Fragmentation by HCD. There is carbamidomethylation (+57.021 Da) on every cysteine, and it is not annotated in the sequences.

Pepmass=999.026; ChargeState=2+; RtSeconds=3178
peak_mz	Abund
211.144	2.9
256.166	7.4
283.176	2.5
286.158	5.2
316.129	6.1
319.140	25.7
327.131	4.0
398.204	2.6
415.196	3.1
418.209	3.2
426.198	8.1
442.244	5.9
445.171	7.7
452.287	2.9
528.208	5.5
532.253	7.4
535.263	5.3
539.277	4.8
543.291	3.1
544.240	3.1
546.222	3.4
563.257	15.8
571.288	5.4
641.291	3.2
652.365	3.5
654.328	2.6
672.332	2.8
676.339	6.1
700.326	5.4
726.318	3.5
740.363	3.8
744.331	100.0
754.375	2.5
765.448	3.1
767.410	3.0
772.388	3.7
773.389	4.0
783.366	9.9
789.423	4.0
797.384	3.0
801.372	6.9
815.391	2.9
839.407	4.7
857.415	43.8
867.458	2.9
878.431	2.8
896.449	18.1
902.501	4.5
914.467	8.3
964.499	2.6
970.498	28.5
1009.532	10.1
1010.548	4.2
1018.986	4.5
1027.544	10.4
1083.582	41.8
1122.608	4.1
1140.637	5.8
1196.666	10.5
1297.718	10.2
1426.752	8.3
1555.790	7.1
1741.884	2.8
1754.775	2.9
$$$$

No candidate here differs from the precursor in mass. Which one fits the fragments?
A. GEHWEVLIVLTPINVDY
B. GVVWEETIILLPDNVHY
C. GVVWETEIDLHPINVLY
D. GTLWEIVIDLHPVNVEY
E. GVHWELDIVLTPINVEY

GVVWEETIILLPDNVHY, choice B. Counting the matched b and y ions gives 2 for A, 20 for B, 12 for C, 4 for D and 1 for E.

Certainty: firm, 99%
Fragment matches: 211.144 -> int LP, 256.166 -> b3, 316.129 -> int WE, 319.140 -> y2, 327.131 -> int PDN, 415.196 -> int VWE, 418.209 -> y3, 426.198 -> int PDNV, 442.244 -> b4, 445.171 -> int WEE, 532.253 -> y4, 543.291 -> a5, 544.240 -> int VWEE, 546.222 -> int WEET, 563.257 -> int PDNVH, 571.288 -> b5, 672.332 -> a6, 700.326 -> b6, 726.318 -> y6-H2O, 744.331 -> y6, 783.366 -> b7-H2O, 801.372 -> b7, 839.407 -> y7-H2O, 857.415 -> y7, 896.449 -> b8-H2O, 914.467 -> b8, 970.498 -> y8, 1009.532 -> b9-H2O, 1027.544 -> b9, 1083.582 -> y9, 1122.608 -> b10-H2O, 1140.637 -> b10, 1196.666 -> y10, 1297.718 -> y11, 1426.752 -> y12, 1555.790 -> y13, 1741.884 -> y14